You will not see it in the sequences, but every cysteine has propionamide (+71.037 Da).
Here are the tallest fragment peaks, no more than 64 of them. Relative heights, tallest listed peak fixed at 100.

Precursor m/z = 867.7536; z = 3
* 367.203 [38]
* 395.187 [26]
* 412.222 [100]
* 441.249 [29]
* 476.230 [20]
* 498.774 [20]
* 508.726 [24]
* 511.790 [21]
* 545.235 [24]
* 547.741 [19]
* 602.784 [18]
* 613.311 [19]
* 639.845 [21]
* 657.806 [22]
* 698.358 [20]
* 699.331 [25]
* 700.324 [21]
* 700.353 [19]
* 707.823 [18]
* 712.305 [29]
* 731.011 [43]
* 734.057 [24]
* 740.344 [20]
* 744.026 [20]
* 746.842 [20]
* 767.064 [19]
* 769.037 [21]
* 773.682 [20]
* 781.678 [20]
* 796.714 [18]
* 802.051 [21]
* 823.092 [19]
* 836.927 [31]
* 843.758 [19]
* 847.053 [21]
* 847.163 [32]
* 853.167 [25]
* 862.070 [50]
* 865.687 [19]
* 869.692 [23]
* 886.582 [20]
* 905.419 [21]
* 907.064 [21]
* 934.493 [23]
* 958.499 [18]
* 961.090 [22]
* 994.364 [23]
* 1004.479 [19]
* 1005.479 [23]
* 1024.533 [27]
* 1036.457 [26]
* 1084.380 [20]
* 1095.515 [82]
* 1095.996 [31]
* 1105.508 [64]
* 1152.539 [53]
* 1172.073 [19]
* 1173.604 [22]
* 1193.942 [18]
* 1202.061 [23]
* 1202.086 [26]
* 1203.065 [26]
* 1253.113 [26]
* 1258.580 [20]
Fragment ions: 476.230 = y_4 | 905.419 = y_8 | 1105.508 = y_10 +AE | 602.784 = y_11^2+ +V | 1095.515 = y_20^2+ | 1152.539 = y_21^2+ +N | 1202.061 = y_22^2+ +V | 412.222 = b_4 | 508.726 = y_9-H2O^2+ | 657.806 = y_12-H2O^2+ | 395.187 = b_4-NH3 | 862.070 = parent-NH3^3+
Likeliest peptide: PTVNPSTGEVICQVAEGDKEDVDK 80%

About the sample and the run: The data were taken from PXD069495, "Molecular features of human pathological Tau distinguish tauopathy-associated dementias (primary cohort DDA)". Derived from Homo sapiens. Experimental condition: material: cerebral cortex; clinical group: chronic traumatic encephalopathy; extract: sarkosyl-insoluble fraction. Proteins were subjected to digestion with trypsin. Acquired on timsTOF Pro.